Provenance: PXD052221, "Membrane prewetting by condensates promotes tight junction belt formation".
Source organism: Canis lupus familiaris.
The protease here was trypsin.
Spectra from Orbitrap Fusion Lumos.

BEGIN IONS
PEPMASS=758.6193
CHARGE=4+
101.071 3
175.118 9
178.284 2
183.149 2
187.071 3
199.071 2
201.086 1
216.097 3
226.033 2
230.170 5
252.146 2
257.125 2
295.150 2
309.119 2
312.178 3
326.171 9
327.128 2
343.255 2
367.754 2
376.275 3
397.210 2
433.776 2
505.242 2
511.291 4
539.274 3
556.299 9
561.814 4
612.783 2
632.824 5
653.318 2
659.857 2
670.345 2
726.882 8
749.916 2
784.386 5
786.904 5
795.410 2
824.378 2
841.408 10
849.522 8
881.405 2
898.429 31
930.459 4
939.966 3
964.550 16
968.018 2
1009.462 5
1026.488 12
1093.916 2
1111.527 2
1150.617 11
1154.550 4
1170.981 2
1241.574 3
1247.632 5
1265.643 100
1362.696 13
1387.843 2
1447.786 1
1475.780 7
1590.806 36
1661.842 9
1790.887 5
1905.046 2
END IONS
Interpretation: [TMT6plex]-K[TMT6plex]FDDGEDPLDAESQQGGGGNPFHR
Confidence: secure
Alternative assignments: -
PTMs: a TMT 6/10/11-plex tag on the N-terminus and a TMT 6/10/11-plex tag on K1 | Monoisotopic mass: 3030.4473 Da
Peak annotations:
101.071  imm(Q)
175.118  y1+
187.071  int(GE)
201.086  int(AE)
216.097  int(SQ)
230.170  whole tag
257.125  int(QQ)
295.150  y2-NH3+
312.178  y2+
326.171  int(DPL)
367.754  b2++
397.210  int(PLDA)
511.291  b5++
539.274  y4-NH3+
556.299  y4+
612.783  y12-NH3++
653.318  y5-NH3+
670.345  y5+
784.386  y7+
786.904  b10-H2O++
824.378  y8-NH3+
841.408  y8+
849.522  b3+
881.405  y9-NH3+
898.429  y9+
930.459  b13-H2O++
964.550  b4+
1009.462  y10-NH3+
1026.488  y10+
1150.617  b6+
1154.550  y11+
1241.574  y12+
1247.632  b7-H2O+
1265.643  b7+
1362.696  b8+
1447.786  a9+
1475.780  b9+
1590.806  b10+
1661.842  b11+
1790.887  b12+